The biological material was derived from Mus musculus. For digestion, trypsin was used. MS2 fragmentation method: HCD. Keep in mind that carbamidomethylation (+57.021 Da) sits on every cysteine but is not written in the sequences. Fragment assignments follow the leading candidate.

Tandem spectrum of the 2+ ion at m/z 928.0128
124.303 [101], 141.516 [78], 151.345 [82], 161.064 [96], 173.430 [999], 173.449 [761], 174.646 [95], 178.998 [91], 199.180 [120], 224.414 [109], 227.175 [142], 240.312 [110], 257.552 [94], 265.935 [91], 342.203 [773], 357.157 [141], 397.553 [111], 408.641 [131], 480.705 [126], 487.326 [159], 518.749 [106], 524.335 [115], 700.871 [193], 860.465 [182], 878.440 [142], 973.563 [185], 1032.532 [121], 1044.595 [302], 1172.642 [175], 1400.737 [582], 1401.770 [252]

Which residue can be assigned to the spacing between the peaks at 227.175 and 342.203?
Gap of 115.028 observed, consistent with residue mass 115.027 for aspartate (D).

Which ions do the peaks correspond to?
- 342.20: b(3)
- 1400.74: y(13)
- 1044.60: y(10)
- 700.87: y(13)^2
- 973.56: y(9)
- 860.47: y(8)
- 1172.64: y(11)
- 487.33: y(5)
- 227.18: b(2)
- 357.16: internal PMQ
- 199.18: a(2)

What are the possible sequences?
LLDLPMQALNCVLAGVK 99%

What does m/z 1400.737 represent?
m/z 1400.737 is identified as y(13), representing the last 13 residues (PMQALNCVLAGVK), charge 1+.